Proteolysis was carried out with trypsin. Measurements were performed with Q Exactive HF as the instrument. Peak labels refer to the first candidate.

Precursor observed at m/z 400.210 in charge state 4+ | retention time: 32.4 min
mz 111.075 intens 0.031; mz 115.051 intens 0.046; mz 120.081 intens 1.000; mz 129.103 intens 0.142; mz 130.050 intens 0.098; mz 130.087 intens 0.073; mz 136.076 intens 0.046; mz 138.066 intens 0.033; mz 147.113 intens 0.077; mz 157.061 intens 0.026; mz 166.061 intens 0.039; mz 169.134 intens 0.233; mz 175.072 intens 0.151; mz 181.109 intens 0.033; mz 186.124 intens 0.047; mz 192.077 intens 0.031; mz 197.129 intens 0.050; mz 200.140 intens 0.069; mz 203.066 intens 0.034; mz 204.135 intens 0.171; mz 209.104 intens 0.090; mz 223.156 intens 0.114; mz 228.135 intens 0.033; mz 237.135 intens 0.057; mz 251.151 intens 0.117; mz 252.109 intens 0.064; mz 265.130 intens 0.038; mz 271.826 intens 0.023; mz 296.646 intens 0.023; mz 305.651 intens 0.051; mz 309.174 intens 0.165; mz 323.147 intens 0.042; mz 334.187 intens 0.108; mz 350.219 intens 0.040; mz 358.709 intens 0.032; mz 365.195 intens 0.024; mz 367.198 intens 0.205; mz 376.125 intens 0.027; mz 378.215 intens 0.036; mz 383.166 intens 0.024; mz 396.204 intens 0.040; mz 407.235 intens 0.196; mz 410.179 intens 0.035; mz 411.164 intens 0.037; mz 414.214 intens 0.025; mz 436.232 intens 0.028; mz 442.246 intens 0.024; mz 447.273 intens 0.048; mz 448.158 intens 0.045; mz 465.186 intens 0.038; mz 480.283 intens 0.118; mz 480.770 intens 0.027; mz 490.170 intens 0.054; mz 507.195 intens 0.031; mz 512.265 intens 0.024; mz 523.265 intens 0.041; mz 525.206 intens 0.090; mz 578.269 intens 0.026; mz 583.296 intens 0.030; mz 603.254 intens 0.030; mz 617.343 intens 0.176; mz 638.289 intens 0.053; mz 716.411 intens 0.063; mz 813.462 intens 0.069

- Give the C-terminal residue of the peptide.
  K = lysine.

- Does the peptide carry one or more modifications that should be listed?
  No, none to report.

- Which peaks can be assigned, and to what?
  {"y1": 147.11, "y2": 204.14, "y3": 367.20, "y4": 480.28, "y5": 617.34, "y5^2+": 309.17, "y6": 716.41, "y6^2+": 358.71, "y7": 813.46, "y7^2+": 407.24, "y7^3+": 271.83, "y8^2+": 480.77, "y11^3+": 442.25, "b2": 203.07, "b4": 411.16, "b5": 525.21, "b6": 638.29, "y1-H2O": 129.10, "y1-NH3": 130.09, "y2-H2O": 186.12, "b5-H2O": 507.20, "a2": 175.07, "a4": 383.17, "PV-CO internal": 169.13, "AH-CO internal": 181.11, "PV internal": 197.13, "NL-CO internal": 200.14, "AH internal": 209.10, "HI-CO internal": 223.16, "NL internal": 228.14, "VH internal": 237.14, "HI internal": 251.15, "HN internal": 252.11, "AHN internal": 323.15, "PVH internal": 334.19, "VHI internal": 350.22, "HNL internal": 365.20, "SAHN internal": 410.18, "HIY internal": 414.21, "AHNL internal": 436.23, "PVHI internal": 447.27, "HNLF internal": 512.27, "F immonium": 120.08, "Y immonium": 136.08}

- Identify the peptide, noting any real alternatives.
  * DSAHNLFPVHIYGK [99%]

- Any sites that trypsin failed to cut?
  No, none.

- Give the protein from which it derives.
  Vitellogenin B (A0A4Y5R7W2, Locusta migratoria), residues 123 to 136 (shared; other genes: 1).

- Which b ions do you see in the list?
  b2, b4, b5 and b6.